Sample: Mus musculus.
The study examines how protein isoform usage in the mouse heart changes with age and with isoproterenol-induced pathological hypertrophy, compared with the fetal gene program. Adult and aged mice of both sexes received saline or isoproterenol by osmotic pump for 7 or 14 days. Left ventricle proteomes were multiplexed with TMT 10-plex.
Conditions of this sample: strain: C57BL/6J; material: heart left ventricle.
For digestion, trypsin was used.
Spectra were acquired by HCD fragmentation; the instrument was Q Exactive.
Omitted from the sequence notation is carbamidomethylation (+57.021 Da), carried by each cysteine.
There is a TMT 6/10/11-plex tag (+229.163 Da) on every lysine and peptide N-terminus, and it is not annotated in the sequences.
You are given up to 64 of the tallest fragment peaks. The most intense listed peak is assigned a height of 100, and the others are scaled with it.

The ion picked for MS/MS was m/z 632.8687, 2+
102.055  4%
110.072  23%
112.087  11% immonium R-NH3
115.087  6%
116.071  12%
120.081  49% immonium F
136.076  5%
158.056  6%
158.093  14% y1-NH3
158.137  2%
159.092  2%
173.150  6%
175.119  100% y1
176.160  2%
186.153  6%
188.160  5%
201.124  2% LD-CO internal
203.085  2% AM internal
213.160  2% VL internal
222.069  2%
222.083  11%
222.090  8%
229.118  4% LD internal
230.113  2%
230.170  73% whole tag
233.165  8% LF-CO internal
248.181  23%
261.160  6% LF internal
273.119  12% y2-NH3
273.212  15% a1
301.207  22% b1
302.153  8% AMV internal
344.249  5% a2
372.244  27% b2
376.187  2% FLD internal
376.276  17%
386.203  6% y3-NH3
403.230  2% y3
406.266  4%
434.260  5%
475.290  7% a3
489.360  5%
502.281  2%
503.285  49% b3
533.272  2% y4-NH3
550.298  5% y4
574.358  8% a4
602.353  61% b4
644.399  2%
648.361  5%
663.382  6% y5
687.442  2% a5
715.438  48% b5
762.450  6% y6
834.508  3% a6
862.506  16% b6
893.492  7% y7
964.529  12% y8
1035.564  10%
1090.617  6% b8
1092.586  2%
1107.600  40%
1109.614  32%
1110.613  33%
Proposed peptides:
#1 AAMVLFLDR - very high
Modifications: only the fixed ones | Molecular formula: C55[13C]4H98N13[15N]O14S | Explained intensity: 68% | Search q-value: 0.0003 | Protein: Ryanodine receptor 2 (Ryr2, E9Q401) | Measured neutral mass: 1263.723 Da | Residues the ladder does not order: L7-D8